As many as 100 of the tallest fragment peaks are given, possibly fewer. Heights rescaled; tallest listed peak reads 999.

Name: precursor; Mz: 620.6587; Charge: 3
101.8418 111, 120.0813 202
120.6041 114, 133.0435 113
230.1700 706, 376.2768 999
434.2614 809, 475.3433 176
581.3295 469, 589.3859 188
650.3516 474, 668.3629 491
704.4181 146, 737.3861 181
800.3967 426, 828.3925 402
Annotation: 376.2768 is y1, 475.3433 is y2, 589.3859 is y3, 704.4181 is y4, 434.2614 is b2, 581.3295 is b3, 668.3629 is b4, 828.3925 is b5, 650.3516 is b4-H2O, 800.3967 is a5, 120.0813 is Imm-F, 133.0435 is Imm-C(cam), 230.1700 is cleaved tag
Peptide call: (tmt)-FGFSC(cam)LSGADNVK(tmt)
Reliability: very strong, 99%
Mods: a TMT 6/10/11-plex tag on the N-terminus, carbamidomethylation on C5 and a TMT 6/10/11-plex tag on K13
Chemical formula: C77[13C]8H132N18[15N]2O24S
Intensity explained: 93%
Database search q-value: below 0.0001
Protein: Prostaglandin E synthase 3 (ptges3b, Q6IQI3)
Protein's organism: Danio rerio
Neutral mass: 1858.954 Da

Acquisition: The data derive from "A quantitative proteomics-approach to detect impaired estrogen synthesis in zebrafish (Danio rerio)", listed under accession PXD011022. organism=Danio rerio. Conditions of this sample: material: testis; time: 21 days exposure. Protein cleavage by trypsin. Measurements were performed with Q Exactive as the instrument.